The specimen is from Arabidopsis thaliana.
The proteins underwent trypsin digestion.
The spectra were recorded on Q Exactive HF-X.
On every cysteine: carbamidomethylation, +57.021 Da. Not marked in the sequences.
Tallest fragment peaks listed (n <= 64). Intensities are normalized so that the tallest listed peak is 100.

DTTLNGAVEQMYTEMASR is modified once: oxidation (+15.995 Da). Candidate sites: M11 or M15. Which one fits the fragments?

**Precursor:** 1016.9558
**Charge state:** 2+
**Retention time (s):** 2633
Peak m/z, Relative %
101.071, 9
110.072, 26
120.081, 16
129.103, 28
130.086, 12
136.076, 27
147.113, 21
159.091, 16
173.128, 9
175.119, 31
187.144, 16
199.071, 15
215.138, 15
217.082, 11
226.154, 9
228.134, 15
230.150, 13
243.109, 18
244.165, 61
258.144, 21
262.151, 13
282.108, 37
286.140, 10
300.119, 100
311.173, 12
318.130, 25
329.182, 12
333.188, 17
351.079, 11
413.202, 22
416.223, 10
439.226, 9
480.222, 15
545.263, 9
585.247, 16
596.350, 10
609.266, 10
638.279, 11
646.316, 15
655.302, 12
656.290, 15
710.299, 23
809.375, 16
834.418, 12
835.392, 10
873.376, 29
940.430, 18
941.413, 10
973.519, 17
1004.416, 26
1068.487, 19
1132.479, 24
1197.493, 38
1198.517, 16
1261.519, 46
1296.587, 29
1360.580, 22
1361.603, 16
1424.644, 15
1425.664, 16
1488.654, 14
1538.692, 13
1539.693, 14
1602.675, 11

Take y4+ at 480.222, y7+ at 873.376 and b13+ at 1424.644: this evidence fits M15 and not M11. The site is M15: DTTLNGAVEQMYTEM[Oxidation]ASR.

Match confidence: secure, 99%
Matched peaks:
101.071: imm. Q
136.076: imm. Y
175.119: y1+
187.144: int(TL-CO)
199.071: b2-H2O+
215.138: int(TL)
217.082: b2+
228.134: int(LN)
243.109: int(NGA)
262.151: y2+
300.119: b3-H2O+
311.173: int(TLN-H2O)
318.130: b3+
329.182: int(TLN)
333.188: y3+
413.202: b4-H2O+
416.223: y4-CH4SO+
480.222: y4+
545.263: b5+
585.247: b6-NH3+
609.266: y5+
646.316: y6-CH4SO+
655.302: b7-H2O+
656.290: b7-NH3+
809.375: y7-CH4SO+
873.376: y7+
1004.416: y8+
1132.479: y9+
1261.519: y10+
1296.587: y11-CH4SO+
1360.580: y11+
1424.644: b13+
1488.654: y13+
1538.692: y14-CH4SO+
1539.693: y14-CH4SO+ iso1
1602.675: y14+